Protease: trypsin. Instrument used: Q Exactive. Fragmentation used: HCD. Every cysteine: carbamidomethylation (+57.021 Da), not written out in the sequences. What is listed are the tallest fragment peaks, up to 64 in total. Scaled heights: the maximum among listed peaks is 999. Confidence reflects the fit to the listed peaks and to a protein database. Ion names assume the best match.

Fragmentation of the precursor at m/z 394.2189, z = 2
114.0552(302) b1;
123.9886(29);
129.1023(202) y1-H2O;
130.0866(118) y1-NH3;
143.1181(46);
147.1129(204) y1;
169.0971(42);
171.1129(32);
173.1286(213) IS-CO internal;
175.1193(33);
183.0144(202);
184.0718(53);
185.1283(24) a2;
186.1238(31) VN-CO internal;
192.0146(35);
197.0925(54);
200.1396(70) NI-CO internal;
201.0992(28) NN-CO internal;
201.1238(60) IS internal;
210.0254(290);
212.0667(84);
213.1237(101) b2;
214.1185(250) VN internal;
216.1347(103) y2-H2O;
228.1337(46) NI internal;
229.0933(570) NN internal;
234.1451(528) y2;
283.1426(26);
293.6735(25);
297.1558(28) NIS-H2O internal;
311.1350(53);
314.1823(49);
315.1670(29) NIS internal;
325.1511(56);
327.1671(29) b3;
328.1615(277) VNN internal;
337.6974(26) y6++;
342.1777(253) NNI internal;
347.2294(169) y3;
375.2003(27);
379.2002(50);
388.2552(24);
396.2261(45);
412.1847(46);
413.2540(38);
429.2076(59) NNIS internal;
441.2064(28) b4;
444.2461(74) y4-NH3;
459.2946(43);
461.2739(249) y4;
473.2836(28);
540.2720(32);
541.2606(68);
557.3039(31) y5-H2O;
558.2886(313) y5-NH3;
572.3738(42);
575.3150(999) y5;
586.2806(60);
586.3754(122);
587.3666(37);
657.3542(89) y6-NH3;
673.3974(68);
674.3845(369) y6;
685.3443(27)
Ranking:
  (+42.01)-AVNNISK (99%)
Formula: C33H58N10O12 | Calculated monoisotopic mass: 786.4236 Da | Error: -0.4 ppm | Bonds covered: 6 of 6 | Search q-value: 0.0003 | Observed mass: 786.423 Da | Order taken from the database: none